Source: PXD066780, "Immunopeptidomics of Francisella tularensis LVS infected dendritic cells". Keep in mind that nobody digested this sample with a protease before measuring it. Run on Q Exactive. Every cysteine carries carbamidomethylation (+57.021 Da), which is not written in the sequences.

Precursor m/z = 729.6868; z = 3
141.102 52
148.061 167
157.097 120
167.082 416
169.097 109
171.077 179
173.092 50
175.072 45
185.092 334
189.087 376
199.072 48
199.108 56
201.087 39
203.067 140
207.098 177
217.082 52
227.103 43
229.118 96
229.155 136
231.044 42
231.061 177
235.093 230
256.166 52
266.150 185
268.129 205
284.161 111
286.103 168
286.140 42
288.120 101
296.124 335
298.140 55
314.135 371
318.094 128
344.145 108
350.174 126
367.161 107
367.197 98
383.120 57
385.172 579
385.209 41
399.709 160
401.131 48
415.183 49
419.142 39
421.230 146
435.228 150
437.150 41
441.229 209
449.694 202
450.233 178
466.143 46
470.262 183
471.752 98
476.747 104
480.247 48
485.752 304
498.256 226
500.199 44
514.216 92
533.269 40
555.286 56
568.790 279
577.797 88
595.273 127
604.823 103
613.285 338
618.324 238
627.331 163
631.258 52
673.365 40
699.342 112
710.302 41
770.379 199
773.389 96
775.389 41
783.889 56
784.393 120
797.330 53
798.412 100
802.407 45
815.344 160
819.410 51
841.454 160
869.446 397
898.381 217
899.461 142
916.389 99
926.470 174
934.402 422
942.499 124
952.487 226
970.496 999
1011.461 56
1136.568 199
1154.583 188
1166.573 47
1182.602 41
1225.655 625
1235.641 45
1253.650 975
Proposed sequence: APETRSQVTPSVPSEALDDST
ID confidence: 99%
Modifications: none; Molecular formula: C90H147N25O38; Theoretical neutral mass: 2186.0339 Da; Precursor mass error: +2.1 ppm; Matched intensity: 62%; Backbone bonds with an ion: 12 of 20; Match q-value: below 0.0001; Neutral mass: 2186.039 Da; Residues whose order the peaks leave open: A1-P2, T4-R5, S6-Q7, P10-S11, P13-E15, S20-T21
Peak identities: 141.10 is a2+, 169.10 is b2+, 189.09 is y2-H2O+, 207.10 is y2+, 266.15 is int. PSV-H2O, 268.13 is int. TPS-H2O, 284.16 is int. PSV, 286.14 is int. TPS, 288.12 is int. SEA, 296.12 is int. PSE-H2O, 298.14 is b3+, 314.14 is int. PSE, 318.09 is int. DDS, 344.15 is int. LDD, 385.17 is int. PSEA, 385.21 is int. VTPS, 415.18 is int. ALDD, 419.14 is y4-H2O+, 435.23 is b8++, 437.15 is y4+, 476.75 is b9-H2O++, 485.75 is b9++, 498.26 is int. PSEAL, 555.29 is b5+, 568.79 is b11-H2O++, 577.80 is b11++, 613.29 is int. PSEALD, 618.32 is b12-H2O++, 627.33 is b12++, 699.34 is int. PETRSQ, 770.38 is b7+, 783.89 is b15++, 819.41 is b16++, 841.45 is a8+, 869.45 is b8+, 916.39 is y9-H2O+, 934.40 is y9+, 942.50 is a9+, 952.49 is b9-H2O+, 970.50 is b9+, 1136.57 is b11-H2O+, 1154.58 is b11+, 1225.66 is a12+, 1235.64 is b12-H2O+, 1253.65 is b12+